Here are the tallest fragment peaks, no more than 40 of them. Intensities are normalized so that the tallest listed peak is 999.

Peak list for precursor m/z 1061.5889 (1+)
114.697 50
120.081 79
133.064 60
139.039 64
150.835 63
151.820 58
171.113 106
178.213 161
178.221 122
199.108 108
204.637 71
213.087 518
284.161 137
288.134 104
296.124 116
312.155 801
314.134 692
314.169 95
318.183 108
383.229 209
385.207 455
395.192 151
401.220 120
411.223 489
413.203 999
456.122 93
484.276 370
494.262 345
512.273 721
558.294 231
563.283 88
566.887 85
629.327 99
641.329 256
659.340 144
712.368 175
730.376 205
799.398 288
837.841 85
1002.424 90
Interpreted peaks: 199.108 is b2 +TP, 314.134 is b3 +D, 413.203 is b4 +V, 512.273 is b5 +V, 659.340 is b6 +F, 730.376 is b7 +A, 494.262 is b5-H2O, 641.329 is b6-H2O, 712.368 is b7-H2O, 799.398 is b8-H2O, 171.113 is a2, 385.207 is a4, 484.276 is a5, 213.087 is int. PD, 312.155 is int. PDV, 314.169 is int. DVV, 318.183 is int. VFA, 411.223 is int. PDVV, 558.294 is int. PDVVF, 629.327 is int. PDVVFA, 120.081 is F immonium
Sequence: TPDVVFASIL (confident)
Formula: C50H80N10O15 | Theoretical neutral mass: 1060.5805 Da | Precursor mass error: +1.1 ppm | Cleavages seen: 6 of 9 | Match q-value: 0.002 | Protein match: Adenylate kinase 2, mitochondrial (AK2, P54819) | Species: Homo sapiens | Observed mass: 1060.582 Da

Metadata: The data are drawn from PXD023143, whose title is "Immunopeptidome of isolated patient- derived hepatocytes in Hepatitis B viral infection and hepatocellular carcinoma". The biological source of the sample is Homo sapiens. Proteolytic digestion was not part of the sample preparation. Instrument and fragmentation method: Orbitrap Fusion Lumos, HCD.